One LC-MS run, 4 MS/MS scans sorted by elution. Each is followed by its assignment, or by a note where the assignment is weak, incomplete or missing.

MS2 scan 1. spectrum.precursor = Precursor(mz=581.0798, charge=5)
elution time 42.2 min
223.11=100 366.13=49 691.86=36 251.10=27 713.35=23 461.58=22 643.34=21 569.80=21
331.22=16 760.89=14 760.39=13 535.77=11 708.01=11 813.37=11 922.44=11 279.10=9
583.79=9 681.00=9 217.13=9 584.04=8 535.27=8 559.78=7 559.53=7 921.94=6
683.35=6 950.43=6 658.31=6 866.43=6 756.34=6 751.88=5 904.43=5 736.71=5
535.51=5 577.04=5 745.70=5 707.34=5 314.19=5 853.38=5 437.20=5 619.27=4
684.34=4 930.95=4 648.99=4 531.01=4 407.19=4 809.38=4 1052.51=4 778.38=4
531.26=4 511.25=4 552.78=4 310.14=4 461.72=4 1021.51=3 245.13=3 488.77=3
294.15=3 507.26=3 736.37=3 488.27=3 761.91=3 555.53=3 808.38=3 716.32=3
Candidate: SYDVPPPPM[Carbamidomethyl]EPDHPFYSNISKDRR
How sure: doubtful
Could also be: SYD[Carbamidomethyl]VPPPPMEPDHPFYSNISKDRR (doubtful)
Too few site-determining ions to place the modification firmly.
Fragment annotation under the best match: 217.13 internal-PF-CO | 223.11 a2 | 245.13 internal-PF | 251.10 b2 | 279.10 internal-YD | 314.19 y2-NH3 | 331.22 y2 | 366.13 b3 | 461.58 y11+++ | 488.27 y8++ | 488.77 y8++ iso1 | 507.26 y12+++ | 569.80 y9++ | 643.34 y10++ | 683.35 y11-NH3++ | 691.86 y11++ | 751.88 y12-NH3++ | 760.39 y12++ | 760.89 y12++ iso1 | 809.38 y13-NH3++ | 866.43 y14++ | 921.94 y15-H2O++ | 922.44 y15-NH3++ | 930.95 y15++

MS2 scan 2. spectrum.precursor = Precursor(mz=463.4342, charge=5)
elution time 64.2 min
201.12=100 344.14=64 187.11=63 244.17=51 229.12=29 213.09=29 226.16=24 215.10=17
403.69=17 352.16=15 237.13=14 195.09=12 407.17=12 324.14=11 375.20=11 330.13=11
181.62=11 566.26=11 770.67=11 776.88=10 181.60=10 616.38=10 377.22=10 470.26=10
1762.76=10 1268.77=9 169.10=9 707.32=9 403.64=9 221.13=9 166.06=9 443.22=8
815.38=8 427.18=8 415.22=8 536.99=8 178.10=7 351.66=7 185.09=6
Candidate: DIDVPDVDVHGPDWHLKMPK
How sure: fairly confident
Could also be: none in contention
Modified residues: none; Matched intensity: 76%; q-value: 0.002; Protein match: AHNAK nucleoprotein (Ahnak, E9Q616); Termini: one end was not made by the enzyme; Order not fixed by the main ion series: D1-I2, P5-D13, L16-K17, P19-K20
Fragment annotation: 185.09 internal-PD-CO | 187.11 internal-DV-CO | 195.09 internal-HG | 201.12 a2 | 213.09 internal-PD | 215.10 internal-DV | 226.16 y2-H2O | 229.12 b2 | 237.13 internal-VH | 244.17 y2 | 324.14 internal-WH | 330.13 internal-DVD | 344.14 b3 | 352.16 internal-DVH | 375.20 y3 | 377.22 y6++ | 407.17 internal-HGPD | 415.22 a4 | 427.18 internal-DVPD | 443.22 b4 | 470.26 y7++ | 616.38 y5

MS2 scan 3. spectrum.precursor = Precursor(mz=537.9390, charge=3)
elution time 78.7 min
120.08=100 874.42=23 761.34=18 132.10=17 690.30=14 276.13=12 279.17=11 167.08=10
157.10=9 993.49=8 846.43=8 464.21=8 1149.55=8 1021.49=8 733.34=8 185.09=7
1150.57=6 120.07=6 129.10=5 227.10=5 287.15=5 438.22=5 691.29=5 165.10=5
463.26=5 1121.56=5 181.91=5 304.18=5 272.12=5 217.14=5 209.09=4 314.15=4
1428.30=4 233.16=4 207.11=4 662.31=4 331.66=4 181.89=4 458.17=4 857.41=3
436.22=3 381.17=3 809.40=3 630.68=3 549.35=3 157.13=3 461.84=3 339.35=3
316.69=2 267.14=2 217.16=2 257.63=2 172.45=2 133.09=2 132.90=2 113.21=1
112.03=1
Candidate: FRC[Carbamidomethyl]PEAIFQPSFL
How sure: tentative
Could also be: FRC[Carbamidomethyl]PEALFQPSFL (tentative)
Mass alone cannot separate the I and L versions.
Fragment annotation under the best match: 120.08 immonium F | 132.10 y1 | 157.10 internal-PS-CO | 167.08 internal-PS-H2O | 185.09 internal-PS | 209.09 internal-PE-H2O | 227.10 internal-PE | 276.13 internal-FQ | 279.17 y2 | 287.15 b2-NH3 | 304.18 b2 | 381.17 b6++ | 436.22 a3 | 458.17 internal-C[Carbamidomethyl]PEA | 463.26 y4 | 464.21 b3 | 690.30 b5 | 761.34 b6 | 846.43 a7 | 857.41 b7-NH3 | 874.42 b7 | 993.49 a8 | 1021.49 b8 | 1121.56 a9 | 1149.55 b9

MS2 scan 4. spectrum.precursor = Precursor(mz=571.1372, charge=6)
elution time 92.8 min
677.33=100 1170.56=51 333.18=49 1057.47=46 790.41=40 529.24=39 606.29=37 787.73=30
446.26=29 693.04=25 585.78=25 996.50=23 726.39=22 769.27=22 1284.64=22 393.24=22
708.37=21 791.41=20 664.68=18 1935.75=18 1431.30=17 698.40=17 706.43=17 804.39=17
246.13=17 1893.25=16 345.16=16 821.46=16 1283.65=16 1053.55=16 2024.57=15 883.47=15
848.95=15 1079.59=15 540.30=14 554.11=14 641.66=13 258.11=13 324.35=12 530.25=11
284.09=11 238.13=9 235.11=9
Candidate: RHVFGESDELIGQKVSHALAEGLGVIAC[Carbamidomethyl]IGEK via the M+2 peak
How sure: leaning
Could also be: RHVFGESDELIGQ[Deamidated]KVSHALAEGLGVIAC[Carbamidomethyl]IGEK via the M+1 peak (doubtful)
Deamidation and a 13C precursor both add about 1 Da.
Protein match: Triosephosphate isomerase (Tpi1, P17751)
Fragment annotation under the best match: 258.11 internal-AEG | 333.18 y3 | 345.16 internal-IAC[Carbamidomethyl] | 393.24 b3 | 446.26 y4 | 529.24 b9++ | 540.30 b4 | 585.78 b10++ | 606.29 y5 | 677.33 y6 | 787.73 b22+++ | 790.41 y7 | 1057.47 b9 | 1170.56 b10 | 1283.65 b11

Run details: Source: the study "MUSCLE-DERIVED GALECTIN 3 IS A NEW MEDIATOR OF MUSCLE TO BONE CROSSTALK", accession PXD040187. This sample is of Mus musculus origin. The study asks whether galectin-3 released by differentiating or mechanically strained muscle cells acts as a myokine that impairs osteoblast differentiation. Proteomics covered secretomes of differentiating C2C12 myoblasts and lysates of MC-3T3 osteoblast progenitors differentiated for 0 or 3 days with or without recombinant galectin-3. The proteins were cleaved with trypsin. These spectra were measured on Q Exactive.